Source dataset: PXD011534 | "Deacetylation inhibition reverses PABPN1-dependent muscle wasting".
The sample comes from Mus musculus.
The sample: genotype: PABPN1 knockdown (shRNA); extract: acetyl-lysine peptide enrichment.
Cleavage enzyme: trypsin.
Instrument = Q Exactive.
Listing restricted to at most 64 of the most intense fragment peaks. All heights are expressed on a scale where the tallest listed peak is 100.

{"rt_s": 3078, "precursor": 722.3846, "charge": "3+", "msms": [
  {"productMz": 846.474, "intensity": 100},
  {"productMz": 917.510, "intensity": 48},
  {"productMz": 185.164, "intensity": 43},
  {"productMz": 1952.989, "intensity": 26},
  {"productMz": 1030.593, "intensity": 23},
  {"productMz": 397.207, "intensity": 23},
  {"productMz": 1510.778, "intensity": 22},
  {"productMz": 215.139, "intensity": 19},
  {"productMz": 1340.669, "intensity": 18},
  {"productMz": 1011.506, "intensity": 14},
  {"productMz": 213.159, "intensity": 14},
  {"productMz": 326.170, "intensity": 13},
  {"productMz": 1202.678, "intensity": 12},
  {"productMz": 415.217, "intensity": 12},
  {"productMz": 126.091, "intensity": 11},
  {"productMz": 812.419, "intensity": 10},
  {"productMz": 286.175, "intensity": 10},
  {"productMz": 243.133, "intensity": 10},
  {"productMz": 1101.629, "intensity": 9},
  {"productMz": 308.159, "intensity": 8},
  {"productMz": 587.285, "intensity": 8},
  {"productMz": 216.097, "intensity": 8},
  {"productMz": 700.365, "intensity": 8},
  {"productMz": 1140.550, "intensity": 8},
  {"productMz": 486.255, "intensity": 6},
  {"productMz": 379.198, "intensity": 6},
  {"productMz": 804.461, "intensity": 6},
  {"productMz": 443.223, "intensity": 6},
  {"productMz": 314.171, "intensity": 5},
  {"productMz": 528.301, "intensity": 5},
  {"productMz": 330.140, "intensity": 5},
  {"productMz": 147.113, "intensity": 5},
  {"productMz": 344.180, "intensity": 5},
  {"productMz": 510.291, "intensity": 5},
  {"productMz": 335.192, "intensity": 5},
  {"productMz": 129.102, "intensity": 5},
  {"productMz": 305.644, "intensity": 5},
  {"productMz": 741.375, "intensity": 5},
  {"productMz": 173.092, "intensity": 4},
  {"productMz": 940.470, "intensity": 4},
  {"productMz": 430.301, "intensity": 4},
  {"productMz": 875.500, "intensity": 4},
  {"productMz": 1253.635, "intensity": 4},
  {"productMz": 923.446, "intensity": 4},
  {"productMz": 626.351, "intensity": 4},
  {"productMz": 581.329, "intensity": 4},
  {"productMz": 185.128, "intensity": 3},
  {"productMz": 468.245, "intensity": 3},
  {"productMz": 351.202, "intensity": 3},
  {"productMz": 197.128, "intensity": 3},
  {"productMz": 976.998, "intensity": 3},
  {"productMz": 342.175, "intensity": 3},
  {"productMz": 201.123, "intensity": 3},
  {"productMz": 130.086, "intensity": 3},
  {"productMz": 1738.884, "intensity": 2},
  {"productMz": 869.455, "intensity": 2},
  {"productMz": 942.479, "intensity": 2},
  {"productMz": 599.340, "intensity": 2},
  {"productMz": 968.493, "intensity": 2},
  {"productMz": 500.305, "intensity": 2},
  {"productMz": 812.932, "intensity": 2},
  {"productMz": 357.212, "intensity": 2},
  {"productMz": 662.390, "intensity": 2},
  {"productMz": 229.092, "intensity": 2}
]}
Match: IVTNNLK[+42.0106]SLEAQADKYSTK
Certainty: secure
Next best: none close
Elemental formula: C94H157N25O33
Calculated monoisotopic mass: 2164.1376 Da
Precursor mass error: -2.6 ppm
Matched intensity: 38%
From protein: Tropomyosin beta chain (Tpm2, P58774)
Protein positions: 199-217
Organism: Mus musculus
Peak annotations: 126.091 -> immonium K(ac)-NH3; 129.102 -> y1-H2O; 130.086 -> y1-NH3; 147.113 -> y1; 185.164 -> a2; 213.159 -> b2; 314.171 -> internal-LEA; 330.140 -> internal-TNN; 335.192 -> y3; 342.175 -> internal-NNL; 379.198 -> internal-KYS; 443.223 -> internal-TNNL; 626.351 -> y5; 741.375 -> y6; 812.419 -> y7; 869.455 -> y15^2; 923.446 -> y8-NH3; 940.470 -> y8; 968.493 -> y17-NH3^2; 976.998 -> y17^2; 1011.506 -> y9; 1140.550 -> y10; 1253.635 -> y11; 1340.669 -> y12; 1510.778 -> y13; 1952.989 -> y17